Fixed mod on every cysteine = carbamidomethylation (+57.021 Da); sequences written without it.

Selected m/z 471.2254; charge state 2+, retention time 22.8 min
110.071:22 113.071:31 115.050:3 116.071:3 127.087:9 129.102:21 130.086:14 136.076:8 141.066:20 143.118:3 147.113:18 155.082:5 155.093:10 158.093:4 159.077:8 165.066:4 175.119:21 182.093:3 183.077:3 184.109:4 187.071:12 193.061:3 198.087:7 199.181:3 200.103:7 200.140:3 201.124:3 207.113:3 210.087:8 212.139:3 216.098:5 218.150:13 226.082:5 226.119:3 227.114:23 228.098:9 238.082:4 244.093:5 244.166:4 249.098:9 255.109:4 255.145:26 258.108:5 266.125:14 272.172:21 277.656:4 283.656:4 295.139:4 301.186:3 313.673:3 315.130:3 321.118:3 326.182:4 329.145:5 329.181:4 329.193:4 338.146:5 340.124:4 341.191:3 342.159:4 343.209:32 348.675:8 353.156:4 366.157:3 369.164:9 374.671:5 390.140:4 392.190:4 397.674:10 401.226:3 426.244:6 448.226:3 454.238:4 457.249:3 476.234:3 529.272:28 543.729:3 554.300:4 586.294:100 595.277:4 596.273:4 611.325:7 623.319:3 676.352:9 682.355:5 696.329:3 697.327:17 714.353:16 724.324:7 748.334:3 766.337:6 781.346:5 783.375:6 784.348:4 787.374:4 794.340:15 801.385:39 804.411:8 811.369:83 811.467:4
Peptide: (carb)-PSQGGEAPR
Chance of being right: 99%
Mods: carbamylation on the N-terminus | Share of listed intensity explained: 48% | Taxon: Homo sapiens
Fragment annotation: a1 at 113.071; int. GG at 115.050; b1 at 141.066; y1-NH3 at 158.093; int. GE-CO at 159.077; y1 at 175.119; int. GE at 187.071; int. SQ-H2O at 198.087; a2 at 200.103; b2-H2O at 210.087; int. SQ at 216.098; int. GGE-H2O at 226.082; b2 at 228.098; int. GGE at 244.093; y2-NH3 at 255.145; int. GEA at 258.108; y2 at 272.172; int. GGEA at 315.130; y3-NH3 at 326.182; b3-H2O at 338.146; y3 at 343.209; y7-H2O++ at 348.675; y8-H2O++ at 392.190; y4-H2O at 454.238; y5 at 529.272; y6 at 586.294; y7-NH3 at 697.327; y7 at 714.353; y8-H2O at 783.375; y8 at 801.385

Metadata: The sample originates from Homo sapiens. Experimental condition: clinical group: histologically normal; time: fetal; material: placenta; extract: basic reversed-phase peptide fractionation; method: basic reversed-phase fractionation, LTQ Orbitrap Elite; fraction: 20. Protein digestion was performed with trypsin. Which fragmentation method? HCD.